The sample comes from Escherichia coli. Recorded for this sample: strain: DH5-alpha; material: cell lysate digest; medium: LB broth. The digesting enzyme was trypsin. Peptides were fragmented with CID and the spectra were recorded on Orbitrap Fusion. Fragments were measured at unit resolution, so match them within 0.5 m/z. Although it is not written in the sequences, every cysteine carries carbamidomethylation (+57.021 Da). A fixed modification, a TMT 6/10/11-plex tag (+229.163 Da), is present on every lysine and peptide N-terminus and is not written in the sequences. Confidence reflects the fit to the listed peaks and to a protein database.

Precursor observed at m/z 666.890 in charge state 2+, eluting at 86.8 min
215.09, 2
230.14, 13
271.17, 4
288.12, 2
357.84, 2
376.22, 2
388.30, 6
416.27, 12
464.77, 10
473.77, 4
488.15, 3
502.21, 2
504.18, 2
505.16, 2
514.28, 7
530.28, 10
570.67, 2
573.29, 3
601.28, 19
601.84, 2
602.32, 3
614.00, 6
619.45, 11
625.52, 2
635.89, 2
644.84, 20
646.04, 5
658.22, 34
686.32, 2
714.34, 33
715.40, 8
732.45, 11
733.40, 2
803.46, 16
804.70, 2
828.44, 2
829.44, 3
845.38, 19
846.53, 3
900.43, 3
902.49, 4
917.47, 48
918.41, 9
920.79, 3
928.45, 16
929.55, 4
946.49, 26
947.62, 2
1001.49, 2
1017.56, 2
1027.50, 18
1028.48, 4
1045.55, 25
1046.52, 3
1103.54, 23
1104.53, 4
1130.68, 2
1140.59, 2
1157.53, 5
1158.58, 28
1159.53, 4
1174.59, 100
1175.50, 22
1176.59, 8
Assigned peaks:
y2	288.12
y5	619.45
y6	732.45
y7	803.46
y8	917.47
b1	416.27
b2	530.28
b3	601.28
b4	714.34
b5	845.38
b6	946.49
b7	1045.55
b8	1158.58
y2-NH3	271.17
y8-NH3	900.43
b5-NH3	828.44
b6-H2O	928.45
b7-H2O	1027.50
b8-H2O	1140.59
a1	388.30
a2	502.21
a3	573.29
a7	1017.56
a8	1130.68
parent-H2O^2	658.22
y6 isotope	733.40
b5 isotope	846.53
y8 isotope	918.41
b6 isotope	947.62
b7 isotope	1046.52
b8 isotope	1159.53
Match: WNAIMTVLR
Certainty: firm
Chemical formula: C58[13C]4H102N15[15N]O14S
Theoretical neutral mass: 1331.7587 Da
Source protein: Pyruvate dehydrogenase E1 component (aceE, P0AFG9)
Species: Escherichia coli
Measured neutral mass: 1331.765 Da
Order taken from the database: none